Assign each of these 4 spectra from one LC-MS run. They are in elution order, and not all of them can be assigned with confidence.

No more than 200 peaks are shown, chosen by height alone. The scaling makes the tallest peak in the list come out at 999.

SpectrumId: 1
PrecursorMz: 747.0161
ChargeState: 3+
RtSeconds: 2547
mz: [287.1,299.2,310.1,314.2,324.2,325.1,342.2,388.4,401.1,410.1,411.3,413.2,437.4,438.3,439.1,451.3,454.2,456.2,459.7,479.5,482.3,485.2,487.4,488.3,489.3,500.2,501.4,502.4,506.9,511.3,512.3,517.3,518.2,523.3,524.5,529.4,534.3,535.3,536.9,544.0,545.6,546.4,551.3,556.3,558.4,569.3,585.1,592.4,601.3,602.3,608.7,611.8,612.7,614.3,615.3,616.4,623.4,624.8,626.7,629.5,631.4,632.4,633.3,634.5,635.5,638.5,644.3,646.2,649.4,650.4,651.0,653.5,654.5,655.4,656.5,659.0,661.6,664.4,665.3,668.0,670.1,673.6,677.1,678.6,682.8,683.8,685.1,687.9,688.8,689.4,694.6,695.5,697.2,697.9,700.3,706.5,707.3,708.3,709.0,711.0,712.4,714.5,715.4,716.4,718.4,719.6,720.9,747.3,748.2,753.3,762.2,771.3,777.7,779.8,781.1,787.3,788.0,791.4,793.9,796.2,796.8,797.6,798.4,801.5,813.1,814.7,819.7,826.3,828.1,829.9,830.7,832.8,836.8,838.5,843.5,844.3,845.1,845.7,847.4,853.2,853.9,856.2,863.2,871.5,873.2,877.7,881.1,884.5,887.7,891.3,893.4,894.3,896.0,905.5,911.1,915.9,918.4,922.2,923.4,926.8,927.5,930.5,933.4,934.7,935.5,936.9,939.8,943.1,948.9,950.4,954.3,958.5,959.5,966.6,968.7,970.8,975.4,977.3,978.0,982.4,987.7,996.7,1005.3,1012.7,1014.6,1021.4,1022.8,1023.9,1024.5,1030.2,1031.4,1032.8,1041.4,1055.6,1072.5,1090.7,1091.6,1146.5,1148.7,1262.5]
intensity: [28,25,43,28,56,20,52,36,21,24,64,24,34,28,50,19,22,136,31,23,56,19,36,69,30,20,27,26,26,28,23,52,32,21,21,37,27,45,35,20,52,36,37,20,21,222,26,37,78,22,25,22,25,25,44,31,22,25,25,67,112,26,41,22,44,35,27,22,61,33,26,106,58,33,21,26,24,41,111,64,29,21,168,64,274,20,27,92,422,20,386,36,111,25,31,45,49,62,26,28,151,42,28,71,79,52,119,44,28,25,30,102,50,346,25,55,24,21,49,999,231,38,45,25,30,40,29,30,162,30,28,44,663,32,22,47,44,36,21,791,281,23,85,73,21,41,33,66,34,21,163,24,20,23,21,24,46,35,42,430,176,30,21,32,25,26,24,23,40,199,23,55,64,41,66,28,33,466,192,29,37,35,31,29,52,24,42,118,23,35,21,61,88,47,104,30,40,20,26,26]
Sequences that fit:
1. NPQNINPSSSQNSQNFATYK [0.85]
PTMs: none; Molecular formula: C94H143N29O35; Neutral mass: 2238.026 Da
Labelled peaks:
mz,ion
411.3,y3
454.2,b4
482.3,y4
687.9,y12(2+)
779.8,y14(2+)
796.8,b15-H2O(2+)
828.1,y15-H2O(2+)
836.8,y15(2+)
871.5,y7
893.4,y16(2+)
950.4,y17(2+)
958.5,y8
1072.5,y9

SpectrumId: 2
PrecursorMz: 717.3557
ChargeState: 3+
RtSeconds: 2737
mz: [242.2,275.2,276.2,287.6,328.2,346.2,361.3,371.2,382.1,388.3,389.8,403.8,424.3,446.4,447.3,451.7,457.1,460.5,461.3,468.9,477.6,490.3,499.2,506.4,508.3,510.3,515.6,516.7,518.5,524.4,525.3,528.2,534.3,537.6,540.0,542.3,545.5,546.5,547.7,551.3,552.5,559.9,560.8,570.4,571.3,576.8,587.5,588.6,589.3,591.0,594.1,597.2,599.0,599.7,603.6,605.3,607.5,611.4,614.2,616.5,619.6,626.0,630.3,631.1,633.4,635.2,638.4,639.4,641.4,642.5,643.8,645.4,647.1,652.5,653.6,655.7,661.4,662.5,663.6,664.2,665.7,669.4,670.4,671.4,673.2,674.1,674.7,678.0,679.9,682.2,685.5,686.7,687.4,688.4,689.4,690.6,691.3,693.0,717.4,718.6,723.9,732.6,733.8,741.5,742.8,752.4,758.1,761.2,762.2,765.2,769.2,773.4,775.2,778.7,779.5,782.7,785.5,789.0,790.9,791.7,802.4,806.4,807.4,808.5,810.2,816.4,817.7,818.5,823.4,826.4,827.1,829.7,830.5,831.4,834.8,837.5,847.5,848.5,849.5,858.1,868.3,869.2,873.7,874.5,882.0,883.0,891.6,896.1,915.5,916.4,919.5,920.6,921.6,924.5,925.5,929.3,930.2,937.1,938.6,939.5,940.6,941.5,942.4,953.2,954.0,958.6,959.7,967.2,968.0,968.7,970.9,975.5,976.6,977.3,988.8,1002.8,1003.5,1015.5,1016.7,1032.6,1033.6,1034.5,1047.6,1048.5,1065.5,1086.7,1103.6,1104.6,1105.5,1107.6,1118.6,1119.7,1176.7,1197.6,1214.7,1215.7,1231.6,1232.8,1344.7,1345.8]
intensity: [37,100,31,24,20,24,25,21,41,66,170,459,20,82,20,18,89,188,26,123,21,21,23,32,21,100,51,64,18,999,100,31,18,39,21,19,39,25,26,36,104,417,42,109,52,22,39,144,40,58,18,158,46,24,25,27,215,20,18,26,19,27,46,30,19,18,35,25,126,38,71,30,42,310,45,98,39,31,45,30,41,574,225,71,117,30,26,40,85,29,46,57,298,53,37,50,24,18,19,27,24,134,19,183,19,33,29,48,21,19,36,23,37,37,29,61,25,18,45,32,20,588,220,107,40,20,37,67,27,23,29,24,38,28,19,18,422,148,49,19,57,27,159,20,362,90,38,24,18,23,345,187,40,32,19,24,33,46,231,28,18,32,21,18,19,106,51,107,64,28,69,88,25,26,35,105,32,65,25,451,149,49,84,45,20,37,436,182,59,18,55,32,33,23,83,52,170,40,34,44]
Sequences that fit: no confident match
Neutral mass: 2149.045 Da

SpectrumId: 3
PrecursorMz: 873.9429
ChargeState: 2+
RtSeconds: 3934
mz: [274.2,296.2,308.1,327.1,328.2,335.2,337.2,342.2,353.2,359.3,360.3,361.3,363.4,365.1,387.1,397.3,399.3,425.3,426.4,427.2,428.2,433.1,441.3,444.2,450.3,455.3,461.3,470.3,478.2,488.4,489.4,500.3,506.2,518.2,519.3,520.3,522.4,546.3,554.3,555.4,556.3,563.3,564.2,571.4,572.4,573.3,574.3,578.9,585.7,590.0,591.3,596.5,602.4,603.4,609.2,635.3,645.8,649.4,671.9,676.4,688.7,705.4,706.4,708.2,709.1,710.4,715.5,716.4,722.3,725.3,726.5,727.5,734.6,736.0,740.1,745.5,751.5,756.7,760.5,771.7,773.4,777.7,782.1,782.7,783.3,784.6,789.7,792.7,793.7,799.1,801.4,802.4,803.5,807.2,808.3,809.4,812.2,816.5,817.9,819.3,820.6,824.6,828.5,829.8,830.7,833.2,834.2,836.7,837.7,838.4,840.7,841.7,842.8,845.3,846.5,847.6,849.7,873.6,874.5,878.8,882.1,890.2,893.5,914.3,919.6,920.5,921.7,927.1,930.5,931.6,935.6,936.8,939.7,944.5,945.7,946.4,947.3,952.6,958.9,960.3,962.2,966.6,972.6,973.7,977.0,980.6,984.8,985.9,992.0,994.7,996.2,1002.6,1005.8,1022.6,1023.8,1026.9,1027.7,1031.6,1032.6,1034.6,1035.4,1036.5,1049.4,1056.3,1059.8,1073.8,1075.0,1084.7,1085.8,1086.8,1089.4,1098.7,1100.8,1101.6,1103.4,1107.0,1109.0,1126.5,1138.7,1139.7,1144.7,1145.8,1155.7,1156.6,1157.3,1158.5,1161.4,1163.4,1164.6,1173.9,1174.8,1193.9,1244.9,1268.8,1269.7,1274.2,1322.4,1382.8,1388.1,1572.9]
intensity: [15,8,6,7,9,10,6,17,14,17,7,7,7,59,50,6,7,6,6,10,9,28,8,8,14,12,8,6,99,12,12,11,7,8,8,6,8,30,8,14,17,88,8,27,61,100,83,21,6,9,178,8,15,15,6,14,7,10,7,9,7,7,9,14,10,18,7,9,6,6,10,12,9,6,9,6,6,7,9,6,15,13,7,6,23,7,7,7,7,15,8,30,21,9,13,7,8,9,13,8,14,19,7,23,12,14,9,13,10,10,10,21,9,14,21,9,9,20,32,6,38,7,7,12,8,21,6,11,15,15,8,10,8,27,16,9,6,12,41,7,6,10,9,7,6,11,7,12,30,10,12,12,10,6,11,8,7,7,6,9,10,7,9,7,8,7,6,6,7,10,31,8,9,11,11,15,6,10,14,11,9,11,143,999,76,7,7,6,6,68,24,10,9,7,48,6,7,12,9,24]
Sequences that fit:
1. GFC(+57.02)LIPQQSIN(+0.98)EAIR [0.75]
2. GFC(+57.02)LIPQ(+0.98)QSINEAIR [0.10]
3. GFC(+57.02)LIPQQ(+0.98)SINEAIR [0.10]
Same sequence; the site is what is uncertain.
Neutral mass: 1745.871 Da
Labelled peaks under the best match:
mz,ion
365.1,b3
478.2,b4
563.3,a5
573.3,b5-H2O
578.9,y10(2+)
591.3,b5
944.5,b8
945.7,b8+i
1156.6,y10
1269.7,y11
1572.9,b14

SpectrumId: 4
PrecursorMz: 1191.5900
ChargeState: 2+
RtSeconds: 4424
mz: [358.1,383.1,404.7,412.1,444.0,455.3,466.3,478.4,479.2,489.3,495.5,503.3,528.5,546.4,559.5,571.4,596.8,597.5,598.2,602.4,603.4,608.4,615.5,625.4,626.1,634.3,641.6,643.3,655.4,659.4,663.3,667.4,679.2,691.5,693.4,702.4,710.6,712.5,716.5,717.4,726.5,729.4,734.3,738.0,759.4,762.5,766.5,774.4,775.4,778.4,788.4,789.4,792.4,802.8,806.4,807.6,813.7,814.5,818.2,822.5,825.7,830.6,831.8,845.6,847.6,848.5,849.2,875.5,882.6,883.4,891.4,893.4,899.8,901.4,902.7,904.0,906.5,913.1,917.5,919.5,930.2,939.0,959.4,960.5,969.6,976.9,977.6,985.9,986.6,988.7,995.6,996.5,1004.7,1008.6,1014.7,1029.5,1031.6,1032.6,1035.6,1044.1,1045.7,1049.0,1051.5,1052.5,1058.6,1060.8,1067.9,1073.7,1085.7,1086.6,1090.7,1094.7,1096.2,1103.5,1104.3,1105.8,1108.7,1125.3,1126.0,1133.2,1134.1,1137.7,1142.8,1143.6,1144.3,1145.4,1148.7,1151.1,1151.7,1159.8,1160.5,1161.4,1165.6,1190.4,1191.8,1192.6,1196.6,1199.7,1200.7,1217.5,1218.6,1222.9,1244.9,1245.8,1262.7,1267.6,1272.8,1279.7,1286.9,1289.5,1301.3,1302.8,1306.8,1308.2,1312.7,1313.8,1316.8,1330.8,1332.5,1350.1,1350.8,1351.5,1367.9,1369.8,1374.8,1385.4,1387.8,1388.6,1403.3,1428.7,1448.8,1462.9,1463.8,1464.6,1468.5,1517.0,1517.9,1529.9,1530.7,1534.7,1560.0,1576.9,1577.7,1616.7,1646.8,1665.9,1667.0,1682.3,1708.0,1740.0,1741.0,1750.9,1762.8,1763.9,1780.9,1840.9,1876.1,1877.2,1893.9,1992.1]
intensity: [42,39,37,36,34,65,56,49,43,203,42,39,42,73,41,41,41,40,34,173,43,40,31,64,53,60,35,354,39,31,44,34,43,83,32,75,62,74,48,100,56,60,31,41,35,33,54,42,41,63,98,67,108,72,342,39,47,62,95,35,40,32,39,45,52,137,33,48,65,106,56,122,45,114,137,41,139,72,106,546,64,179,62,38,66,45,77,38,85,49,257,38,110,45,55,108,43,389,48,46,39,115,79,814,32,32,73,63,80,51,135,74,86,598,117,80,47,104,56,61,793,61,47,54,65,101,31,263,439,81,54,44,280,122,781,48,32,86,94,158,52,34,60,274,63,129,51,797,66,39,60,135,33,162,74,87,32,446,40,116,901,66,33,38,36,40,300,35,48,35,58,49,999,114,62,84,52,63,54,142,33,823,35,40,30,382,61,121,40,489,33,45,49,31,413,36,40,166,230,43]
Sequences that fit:
1. N(+0.98)GIGYHYILANLGFMDIDLNK [0.99]
PTMs: deamidation on N1; Molecular formula: C109H164N26O32S; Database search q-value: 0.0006; Neutral mass: 2381.165 Da
Labelled peaks:
mz,ion
478.4,a5
489.3,y4
602.4,y5
603.4,y5+i
643.3,b6
717.4,y6
778.4,a7
788.4,b7-H2O
806.4,b7
807.6,b7+i
848.5,y7
901.4,b8-H2O
919.5,b8
995.6,y8
996.5,y8+i
1032.6,b9
1049.0,y18(2+)
1052.5,y9
1085.7,b10-H2O
1103.5,b10
1105.8,y19(2+)
1125.3,y20-H2O(2+)
1134.1,y20(2+)
1165.6,y10
1199.7,b11-H2O
1200.7,b11-NH3
1217.5,b11
1218.6,b11+i
1279.7,y11
1312.7,b12-H2O
1330.8,b12
1350.8,y12
1369.8,b13-H2O
1387.8,b13
1388.6,b13+i
1463.8,y13
1464.6,y13+i
1534.7,b14
1576.9,y14
1577.7,y14+i
1665.9,b15
1667.0,b15+i
1740.0,y15
1741.0,y15+i
1762.8,b16-H2O
1780.9,b16
1893.9,b17

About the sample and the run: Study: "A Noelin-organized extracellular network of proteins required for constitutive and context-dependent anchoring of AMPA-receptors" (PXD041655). Organisms in this study: Mus musculus and Rattus norvegicus. Conditions of this sample: method: Orbitrap Elite, nanoLC-MS/MS, CID top-10, positive; genotype: wild type; treatment: affinity purification with anti-GluA1-4 antibody mix. The protease here was trypsin. The experiment used CID for fragmentation. Low-resolution MS/MS; allow 0.5 m/z on fragment masses.